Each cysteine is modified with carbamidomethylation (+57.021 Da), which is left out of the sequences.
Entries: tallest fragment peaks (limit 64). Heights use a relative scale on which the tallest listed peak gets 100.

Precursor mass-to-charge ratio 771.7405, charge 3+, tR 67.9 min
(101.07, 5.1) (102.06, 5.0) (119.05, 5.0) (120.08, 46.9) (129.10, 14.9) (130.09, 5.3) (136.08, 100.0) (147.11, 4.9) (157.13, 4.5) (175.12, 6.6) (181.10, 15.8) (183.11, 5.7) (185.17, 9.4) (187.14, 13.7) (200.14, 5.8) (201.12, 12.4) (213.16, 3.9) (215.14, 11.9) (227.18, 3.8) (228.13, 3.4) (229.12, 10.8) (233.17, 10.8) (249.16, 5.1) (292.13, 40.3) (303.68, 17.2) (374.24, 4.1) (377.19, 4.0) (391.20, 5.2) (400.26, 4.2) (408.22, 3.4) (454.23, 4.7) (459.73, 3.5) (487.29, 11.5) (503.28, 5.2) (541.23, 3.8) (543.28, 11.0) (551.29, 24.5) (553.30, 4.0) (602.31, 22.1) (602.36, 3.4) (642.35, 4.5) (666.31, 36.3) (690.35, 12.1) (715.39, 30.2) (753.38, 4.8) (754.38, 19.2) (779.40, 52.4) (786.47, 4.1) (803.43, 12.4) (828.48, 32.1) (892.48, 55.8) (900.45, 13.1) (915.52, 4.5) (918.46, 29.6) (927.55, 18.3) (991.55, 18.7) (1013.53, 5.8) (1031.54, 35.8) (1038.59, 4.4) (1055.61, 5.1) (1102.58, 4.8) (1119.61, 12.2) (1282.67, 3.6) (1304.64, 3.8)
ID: EVKDVAEFLYQVLIDSM(ox)GLK (near certain, 99%)
Precursor mass error: +1.0 ppm
Explained intensity: 76%
Bonds covered: 11 of 19
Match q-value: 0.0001
Measured neutral mass: 2312.200 Da
Annotated peaks: 101.07 Q immonium; 102.06 a1; 120.08 F immonium; 129.10 y1-H2O; 130.09 y1-NH3; 136.08 Y immonium; 147.11 y1; 185.17 int(VL-CO); 200.14 int(QV-CO); 201.12 a2; 213.16 int(VL); 227.18 int(LI); 228.13 int(QV); 229.12 b2; 292.13 int(YQ); 391.20 int(YQV); 400.26 y4-CH4SO; 454.23 b4-H2O; 459.73 b8²⁺; 487.29 y5-CH4SO; 551.29 y5; 553.30 b5-H2O; 642.35 b6; 666.31 y6; 715.39 y7-CH4SO; 753.38 b7-H2O; 779.40 y7; 828.48 y8-CH4SO; 892.48 y8; 900.45 b8-H2O; 918.46 b8; 927.55 y9-CH4SO; 991.55 y9; 1013.53 b9-H2O; 1031.54 b9; 1055.61 y10-CH4SO; 1102.58 y10-NH3; 1119.61 y10; 1282.67 y11

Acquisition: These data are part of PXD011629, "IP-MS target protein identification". Recorded for this sample: material: SDS-PAGE gel band of immunoprecipitate; treatment: immunoprecipitation with monoclonal antibody; extract: antibody pull-down, in-gel digest. Digestion enzyme: trypsin. Which fragmentation method? HCD.